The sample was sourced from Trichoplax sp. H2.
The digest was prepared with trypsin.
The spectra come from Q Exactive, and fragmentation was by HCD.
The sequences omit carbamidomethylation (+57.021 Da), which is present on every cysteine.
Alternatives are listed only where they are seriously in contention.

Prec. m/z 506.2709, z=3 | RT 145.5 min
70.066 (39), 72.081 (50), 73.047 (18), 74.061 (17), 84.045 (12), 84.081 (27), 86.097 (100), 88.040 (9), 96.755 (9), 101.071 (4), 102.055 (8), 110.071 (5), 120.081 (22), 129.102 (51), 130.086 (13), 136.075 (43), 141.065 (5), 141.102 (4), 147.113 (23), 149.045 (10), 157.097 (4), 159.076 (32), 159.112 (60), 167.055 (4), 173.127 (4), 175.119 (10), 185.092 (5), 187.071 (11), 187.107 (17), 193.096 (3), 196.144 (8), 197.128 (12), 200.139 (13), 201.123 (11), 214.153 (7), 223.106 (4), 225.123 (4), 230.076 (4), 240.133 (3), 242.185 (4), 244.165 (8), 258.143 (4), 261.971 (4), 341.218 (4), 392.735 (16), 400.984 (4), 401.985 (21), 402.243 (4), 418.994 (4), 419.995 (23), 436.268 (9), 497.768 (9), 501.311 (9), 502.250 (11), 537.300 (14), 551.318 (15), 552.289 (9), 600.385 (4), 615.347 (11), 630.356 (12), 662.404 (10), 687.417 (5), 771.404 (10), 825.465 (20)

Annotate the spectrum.
175.119,y1 +R
402.243,y3 +VQ
501.311,y4 +V
630.356,y5 +E
436.268,y7^2 +IK
537.300,y9^2 +SD
615.347,y11^2 +GV
187.071,b2 +DA
88.040,a1
159.076,a2
240.133,internal TGV-18
258.143,internal TGV
72.081,immonium V
74.061,immonium T
84.045,immonium E-18
84.081,immonium K-17
86.097,immonium L/I
101.071,immonium Q
102.055,immonium E

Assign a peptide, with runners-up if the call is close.
DATGVSDIKEVVQR, 99%